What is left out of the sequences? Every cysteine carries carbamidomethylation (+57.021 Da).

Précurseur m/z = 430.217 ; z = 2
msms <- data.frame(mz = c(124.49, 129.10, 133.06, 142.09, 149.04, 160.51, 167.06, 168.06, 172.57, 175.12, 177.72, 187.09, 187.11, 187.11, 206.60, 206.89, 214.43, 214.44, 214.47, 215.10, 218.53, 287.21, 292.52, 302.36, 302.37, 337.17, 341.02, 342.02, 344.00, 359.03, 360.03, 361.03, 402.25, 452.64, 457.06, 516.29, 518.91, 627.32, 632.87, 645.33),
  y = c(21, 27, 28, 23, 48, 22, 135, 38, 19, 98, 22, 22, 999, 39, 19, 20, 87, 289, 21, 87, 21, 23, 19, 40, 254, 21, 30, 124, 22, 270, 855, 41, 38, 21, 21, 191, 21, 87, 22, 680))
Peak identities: y1 +R 175.12, y3 +NL 402.25, y4 +N 516.29, y5 +E 645.33, b2 +DV 215.10, y5-18 627.32, a2 187.11
ID: DVENNLR (confidence 0.95)
Mods: none
Residues whose order the peaks leave open: D1-V2, N5-L6

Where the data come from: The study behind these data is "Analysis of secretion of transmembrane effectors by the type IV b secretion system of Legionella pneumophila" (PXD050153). Derived from Legionella pneumophila. The peptides result from digestion with trypsin. Instrument used: Q Exactive. Fragmentation used: HCD.